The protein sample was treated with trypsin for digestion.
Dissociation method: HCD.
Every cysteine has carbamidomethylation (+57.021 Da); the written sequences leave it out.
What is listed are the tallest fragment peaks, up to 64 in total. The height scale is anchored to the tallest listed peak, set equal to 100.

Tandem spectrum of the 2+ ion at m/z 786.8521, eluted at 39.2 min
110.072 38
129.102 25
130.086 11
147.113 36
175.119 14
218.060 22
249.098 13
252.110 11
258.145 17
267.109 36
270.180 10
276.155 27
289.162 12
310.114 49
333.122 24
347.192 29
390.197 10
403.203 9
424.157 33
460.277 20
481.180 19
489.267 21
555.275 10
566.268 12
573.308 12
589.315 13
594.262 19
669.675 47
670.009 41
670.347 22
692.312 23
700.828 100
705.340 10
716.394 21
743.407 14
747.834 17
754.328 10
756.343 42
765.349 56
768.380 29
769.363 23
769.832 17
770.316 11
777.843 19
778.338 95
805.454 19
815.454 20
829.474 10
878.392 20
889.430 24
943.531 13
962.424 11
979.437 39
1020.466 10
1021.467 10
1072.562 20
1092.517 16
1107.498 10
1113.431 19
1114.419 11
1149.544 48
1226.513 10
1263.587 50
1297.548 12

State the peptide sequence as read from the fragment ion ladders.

The precursor, m/z 786.8521 with charge state 2+, has neutral mass 1571.690 Da.

y ladder as read from the C-terminus, with water plus a proton (19.018) as the base:
y1 147.113: +128.095 = K
y2 276.155: +129.042 = E
y3 347.192: +71.037 = A
y4 460.277: +113.085 = L/I
y5 589.315: +129.038 = E
y7 878.392: +289.077 = a gap, perhaps C(+57.02) + E
y8 979.437: +101.045 = T
y9 1092.517: +113.080 = L/I
y10 1149.544: +57.027 = G
y11 1263.587: +114.043 = N
Subtracting the last y ion from MH+: 309.11 = residues left unassigned

b ladder from the N-terminus, baseline proton = 1.007:
b 310.114: +309.107 = residues left unassigned
b 424.157: +114.043 = N
b 481.180: +57.023 = G
b 594.262: +113.082 = L/I
b 1113.431: +519.169 = residues left unassigned
b 1226.513: +113.082 = L/I
b 1297.548: +71.035 = A
Final b -> MH+ less water: 257.14 = a gap, perhaps E + K, or R + T

The steps fix [309.107]NGLT[289.077]ELAEK, where a mass stands for residues that they leave open. Leu and Ile weigh the same, so both are written L.

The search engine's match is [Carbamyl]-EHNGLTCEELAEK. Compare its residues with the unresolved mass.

[Carbamyl]-EH weighs 309.107, for the gap of 309.107.
C[Carbamidomethyl]E weighs 289.073, for the gap of 289.077.
The peptide's calculated mass is 1571.689 Da.

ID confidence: confident, 99%
Assigned peaks: 147.113 [y1], 276.155 [y2], 347.192 [y3], 460.277 [y4], 589.315 [y5], 878.392 [y7], 979.437 [y8], 1092.517 [y9], 1149.544 [y10], 1263.587 [y11], 700.828 [y12++], 310.114 [b2], 424.157 [b3], 481.180 [b4], 594.262 [b5], 1113.431 [b9], 1226.513 [b10], 1297.548 [b11], 129.102 [y1-H2O], 130.086 [y1-NH3], 258.145 [y2-H2O], 566.268 [y10-H2O++], 692.312 [y12-NH3++], 777.843 [prec-H2O++], 778.338 [prec-NH3++], 252.110 [internal-HN], 110.072 [imm(H)]